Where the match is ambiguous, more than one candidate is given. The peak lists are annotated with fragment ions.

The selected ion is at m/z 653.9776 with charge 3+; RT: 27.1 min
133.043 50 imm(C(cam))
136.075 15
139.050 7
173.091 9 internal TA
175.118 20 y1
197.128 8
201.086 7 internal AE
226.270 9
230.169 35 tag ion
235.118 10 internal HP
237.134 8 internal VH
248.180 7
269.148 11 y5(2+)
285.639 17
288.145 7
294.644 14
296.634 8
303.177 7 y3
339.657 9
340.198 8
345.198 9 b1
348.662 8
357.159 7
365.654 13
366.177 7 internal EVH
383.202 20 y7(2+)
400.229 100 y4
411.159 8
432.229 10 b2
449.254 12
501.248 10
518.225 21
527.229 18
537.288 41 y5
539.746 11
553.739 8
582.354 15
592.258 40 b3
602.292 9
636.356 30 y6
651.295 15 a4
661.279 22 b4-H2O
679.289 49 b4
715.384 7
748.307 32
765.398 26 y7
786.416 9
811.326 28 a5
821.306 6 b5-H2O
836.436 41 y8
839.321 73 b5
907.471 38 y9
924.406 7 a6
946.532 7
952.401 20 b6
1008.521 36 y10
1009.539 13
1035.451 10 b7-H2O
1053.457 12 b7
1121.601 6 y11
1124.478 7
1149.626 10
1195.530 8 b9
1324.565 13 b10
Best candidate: [+229.1629]-DSC[+57.0215]SC[+57.0215]LTAAEVHPAGR
Confidence in the match: 99%
Also possible: none close
Precursor error: -1.6 ppm; Bonds covered: 14 of 15; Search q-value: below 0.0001; Protein's organism: Homo sapiens; Residues whose order the peaks leave open: A14-G15

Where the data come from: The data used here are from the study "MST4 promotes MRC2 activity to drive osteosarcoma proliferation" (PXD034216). Organism(s): Homo sapiens. The study examines how the kinase MST4 drives osteosarcoma cell proliferation. SaOS-2 osteosarcoma cells overexpressing MST4 were compared with empty-vector control cells (three dish replicates each) by TMT-labelled quantitative proteomics, with follow-up PRM validation and siRNA knockdown of candidate proteins. The sample: strain: SaOS-2; material: osteosarcoma cells; tmt mix: MST4 overexpression and empty vector control, three replicates each. Protein digestion was performed with trypsin. The instrument was Orbitrap Fusion, and the fragmentation method was HCD.